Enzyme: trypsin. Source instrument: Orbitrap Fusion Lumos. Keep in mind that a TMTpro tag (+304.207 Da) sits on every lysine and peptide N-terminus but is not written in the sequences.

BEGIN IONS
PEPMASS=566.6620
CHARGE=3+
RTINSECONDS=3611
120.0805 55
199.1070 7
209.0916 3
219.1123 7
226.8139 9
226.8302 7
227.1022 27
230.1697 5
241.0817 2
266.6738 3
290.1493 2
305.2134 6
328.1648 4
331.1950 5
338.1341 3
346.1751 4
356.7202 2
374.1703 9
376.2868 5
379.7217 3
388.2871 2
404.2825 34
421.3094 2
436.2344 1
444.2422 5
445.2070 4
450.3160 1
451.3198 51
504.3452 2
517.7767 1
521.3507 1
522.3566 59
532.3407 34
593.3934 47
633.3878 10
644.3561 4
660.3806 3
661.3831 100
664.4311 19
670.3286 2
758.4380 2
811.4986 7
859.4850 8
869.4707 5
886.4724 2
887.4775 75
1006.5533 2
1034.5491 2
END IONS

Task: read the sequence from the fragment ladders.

The precursor has m/z 566.6620 and charge 3+, which gives a neutral mass of 1696.964 Da.

y ions read from the C-terminal end; the starting point is water plus a proton (19.018):
y1 451.3198: +432.3020 = K(+304.21)
y2 522.3566: +71.0368 = A
y3 593.3934: +71.0368 = A
y4 664.4311: +71.0377 = A
y5 811.4986: +147.0675 = F
Beyond the last y ion, up to the whole peptide (MH+): 886.47 = a gap, not read here

Here is the b series, read from the N-terminus and starting from a proton (1.007):
b1 404.2825: +403.2752 = V with the terminal +304.21
b2 532.3407: +128.0582 = Q
b3 661.3831: +129.0424 = perhaps E
b4 758.4380: +97.0549 = P
b5 887.4775: +129.0395 = E
b6 1034.5491: +147.0716 = F

Result: VQ[129.0424]PEFAAAK, incomplete where a mass is shown.

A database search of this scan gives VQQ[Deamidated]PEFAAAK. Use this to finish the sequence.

129.0424: Q[Deamidated], 129.043 by calculation
Its calculated mass is 1696.965 Da, and the precursor gives 1696.964.

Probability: 0.99
Fragment annotation:
- 661.3831: b(3)
- 887.4775: b(5)
- 522.3566: y(2)
- 120.0805: F immonium
- 451.3198: y(1)
- 593.3934: y(3)
- 532.3407: b(2)
- 404.2825: b(1)
- 227.1022: internal Q[Deamidated]P
- 664.4311: y(4)
- 633.3878: a(3)
- 374.1703: internal PEF
- 859.4850: a(5)
- 811.4986: y(5)
- 199.1070: internal Q[Deamidated]P-28
- 219.1123: internal FA
- 305.2134: cleaved tag
- 376.2868: a(1)
- 869.4707: b(5)-18
- 644.3561: b(3)-17
- 445.2070: internal PEFA
- 290.1493: internal FAA
- 504.3452: a(2)
- 1034.5491: b(6)
- 758.4380: b(4)
- 1006.5533: a(6)